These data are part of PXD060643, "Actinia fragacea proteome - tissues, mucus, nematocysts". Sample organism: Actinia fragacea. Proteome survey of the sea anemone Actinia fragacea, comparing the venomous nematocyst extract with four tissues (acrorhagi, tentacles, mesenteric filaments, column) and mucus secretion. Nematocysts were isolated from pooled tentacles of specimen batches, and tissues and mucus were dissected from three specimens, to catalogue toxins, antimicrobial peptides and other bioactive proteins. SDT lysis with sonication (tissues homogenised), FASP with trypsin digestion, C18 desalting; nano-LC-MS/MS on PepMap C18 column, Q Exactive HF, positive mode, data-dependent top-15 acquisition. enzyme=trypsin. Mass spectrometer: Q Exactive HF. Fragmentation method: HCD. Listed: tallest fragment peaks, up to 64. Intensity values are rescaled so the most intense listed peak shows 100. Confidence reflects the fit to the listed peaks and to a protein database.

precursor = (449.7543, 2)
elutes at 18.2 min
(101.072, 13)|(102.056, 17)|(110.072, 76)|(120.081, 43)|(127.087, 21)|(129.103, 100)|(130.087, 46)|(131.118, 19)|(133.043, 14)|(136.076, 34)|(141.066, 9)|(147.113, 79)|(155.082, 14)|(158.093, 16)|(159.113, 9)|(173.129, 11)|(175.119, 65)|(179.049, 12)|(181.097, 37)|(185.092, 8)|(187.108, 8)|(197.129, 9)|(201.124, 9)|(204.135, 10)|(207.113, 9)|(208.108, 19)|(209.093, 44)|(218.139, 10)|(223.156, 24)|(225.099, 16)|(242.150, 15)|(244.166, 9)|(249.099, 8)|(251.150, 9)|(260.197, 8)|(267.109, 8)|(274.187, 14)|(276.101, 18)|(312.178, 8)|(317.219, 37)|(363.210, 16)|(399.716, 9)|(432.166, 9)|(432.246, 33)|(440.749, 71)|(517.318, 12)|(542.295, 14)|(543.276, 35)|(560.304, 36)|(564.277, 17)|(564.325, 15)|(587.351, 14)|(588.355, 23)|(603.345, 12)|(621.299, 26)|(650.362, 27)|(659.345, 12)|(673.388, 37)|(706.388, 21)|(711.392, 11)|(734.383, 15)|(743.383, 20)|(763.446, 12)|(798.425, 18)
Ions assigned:
- y1, 147.113
- y2, 260.197
- y3, 317.219
- y4, 432.246
- y5, 560.304
- y6, 673.388
- y1-H2O, 129.103
- y1-NH3, 130.087
- y5-H2O, 542.295
- y5-NH3, 543.276
- b2-H2O, 208.108
- b2-NH3, 209.093
- b5-H2O, 564.277
- b6-H2O, 621.299
- b7-H2O, 734.383
- a1, 101.072
- p-H2O++, 440.749
ID: QPIQDGLK (0.99)
Modifications: none
Formula: C39H67N11O13
Precursor error: +2.3 ppm
Bonds covered: 6 of 7
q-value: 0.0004
Protein: Glutathione hydrolase 1 proenzyme-like (LOC116304789, A0A6P8ITA0)
Residues: 539-546
Neutral mass: 897.494 Da